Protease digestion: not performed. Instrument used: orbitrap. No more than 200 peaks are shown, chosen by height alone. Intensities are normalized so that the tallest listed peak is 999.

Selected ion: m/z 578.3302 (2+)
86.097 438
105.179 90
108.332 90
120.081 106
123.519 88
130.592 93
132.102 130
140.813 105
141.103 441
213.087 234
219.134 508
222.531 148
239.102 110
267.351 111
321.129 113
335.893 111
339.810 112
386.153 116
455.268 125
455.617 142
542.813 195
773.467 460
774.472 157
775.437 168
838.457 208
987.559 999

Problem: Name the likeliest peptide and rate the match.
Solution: {"APDVWRIVSL": "99%"}

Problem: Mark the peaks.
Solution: 86.097 imm L/I; 132.102 y1; 141.103 a2; 213.087 PD internal; 219.134 y2; 542.813 y9++; 773.467 y6; 774.472 y6 iso1; 838.457 b7; 987.559 y8

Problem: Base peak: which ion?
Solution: What appears at m/z 987.559 is y8, namely the last 8 residues (DVWRIVSL), charge 1+.